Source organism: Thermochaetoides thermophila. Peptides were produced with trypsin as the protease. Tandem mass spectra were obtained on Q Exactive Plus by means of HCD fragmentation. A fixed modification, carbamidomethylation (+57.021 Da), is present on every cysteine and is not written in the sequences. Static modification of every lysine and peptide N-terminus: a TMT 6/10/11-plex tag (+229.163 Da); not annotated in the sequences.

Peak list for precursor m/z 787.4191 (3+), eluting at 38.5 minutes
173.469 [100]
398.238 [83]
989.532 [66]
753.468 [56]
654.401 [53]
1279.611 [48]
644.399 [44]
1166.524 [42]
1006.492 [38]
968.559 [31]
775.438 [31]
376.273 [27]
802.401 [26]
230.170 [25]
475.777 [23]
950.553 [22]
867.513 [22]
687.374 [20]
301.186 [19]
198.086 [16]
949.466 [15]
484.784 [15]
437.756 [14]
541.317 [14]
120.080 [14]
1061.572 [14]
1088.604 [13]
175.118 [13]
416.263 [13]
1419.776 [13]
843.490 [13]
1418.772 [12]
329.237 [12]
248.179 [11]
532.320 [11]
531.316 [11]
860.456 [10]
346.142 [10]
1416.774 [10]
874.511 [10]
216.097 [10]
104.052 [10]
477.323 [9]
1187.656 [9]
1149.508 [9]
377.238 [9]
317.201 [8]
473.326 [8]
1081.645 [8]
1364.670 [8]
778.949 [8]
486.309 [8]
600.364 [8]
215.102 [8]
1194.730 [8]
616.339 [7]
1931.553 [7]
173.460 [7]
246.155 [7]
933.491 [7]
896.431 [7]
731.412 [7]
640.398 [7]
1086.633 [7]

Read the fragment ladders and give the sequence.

Precursor m/z 787.4191, charge 3+, neutral mass 2359.235 Da.

The y series is read from the C-terminus and starts from water plus a proton (19.018):
y1 175.118: +156.100 = R
y2 246.155: +71.037 = A
y4 416.263: +170.108 = a gap consistent with A + V, or G + L/I
y6 616.339: +200.076 = a gap consistent with A + E
y7 687.374: +71.035 = A
y8 802.401: +115.027 = D
y9 949.466: +147.065 = F
y10 1006.492: +57.026 = G
y11 1166.524: +160.032 = C(+57.02)
y12 1279.611: +113.087 = L/I
Last y -> MH+ (whole peptide): 1080.63 = a gap (residues unknown)

b series | from N-terminus | start H+ (1.007):
b1 329.237: +328.230 = V with the terminal +229.16
b3 541.317: +212.080 = a gap consistent with D + P
b4 654.401: +113.084 = L/I
b5 753.468: +99.067 = V
b6 867.513: +114.045 = N
b7 968.559: +101.046 = T
b8 1081.645: +113.086 = L/I
b9 1194.730: +113.085 = L/I

That gives V[gap 212.080]LVNTLLCGFDA[gap 200.076][gap 170.108]AR; these steps do not settle the rest. Mass does not tell L from I, so L stands for either.

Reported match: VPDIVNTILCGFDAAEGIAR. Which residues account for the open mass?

Gap 212.080 -> PD (212.080)
Gap 200.076 -> AE (200.080)
Gap 170.108 -> GI (170.106)
Peptide mass: 2359.241 Da (calculated).

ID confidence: very strong, 99%
Explained peaks: 120.080: immonium F, 175.118: y(1), 230.170: tag ion, 246.155: y(2), 329.237: b(1), 416.263: y(4), 541.317: b(3), 616.339: y(6), 654.401: b(4), 687.374: y(7), 753.468: b(5), 802.401: y(8), 867.513: b(6), 949.466: y(9), 950.553: b(7)-H2O, 968.559: b(7), 1006.492: y(10), 1081.645: b(8), 1149.508: y(11)-NH3, 1166.524: y(11), 1194.730: b(9), 1279.611: y(12)